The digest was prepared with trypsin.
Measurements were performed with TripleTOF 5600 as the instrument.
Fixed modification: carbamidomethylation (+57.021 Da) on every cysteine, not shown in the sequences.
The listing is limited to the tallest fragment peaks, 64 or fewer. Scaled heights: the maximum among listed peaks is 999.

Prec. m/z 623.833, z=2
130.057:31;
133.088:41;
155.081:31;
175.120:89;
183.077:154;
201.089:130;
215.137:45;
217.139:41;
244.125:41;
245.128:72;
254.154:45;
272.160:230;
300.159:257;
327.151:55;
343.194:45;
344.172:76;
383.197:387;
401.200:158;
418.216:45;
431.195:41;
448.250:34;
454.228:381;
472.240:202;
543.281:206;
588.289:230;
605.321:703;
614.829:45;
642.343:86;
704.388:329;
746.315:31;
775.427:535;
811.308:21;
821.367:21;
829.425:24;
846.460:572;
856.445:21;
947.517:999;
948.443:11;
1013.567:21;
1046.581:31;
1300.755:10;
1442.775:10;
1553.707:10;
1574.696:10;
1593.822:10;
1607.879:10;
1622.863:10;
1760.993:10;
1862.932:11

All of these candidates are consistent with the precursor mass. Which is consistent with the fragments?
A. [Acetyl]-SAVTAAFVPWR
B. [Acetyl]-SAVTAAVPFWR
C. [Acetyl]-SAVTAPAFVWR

Option B.

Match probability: 99%
Annotation: 175.120 = y1, 183.077 = b2-H2O, 201.089 = b2, 245.128 = int. PF, 272.160 = a3, 300.159 = b3, 344.172 = y2-NH3, 383.197 = b4-H2O, 401.200 = b4, 454.228 = b5-H2O, 472.240 = b5, 543.281 = b6, 588.289 = y4-NH3, 605.321 = y4, 614.829 = p-H2O++, 642.343 = b7, 704.388 = y5, 775.427 = y6, 829.425 = y7-NH3, 846.460 = y7, 947.517 = y8, 1046.581 = y9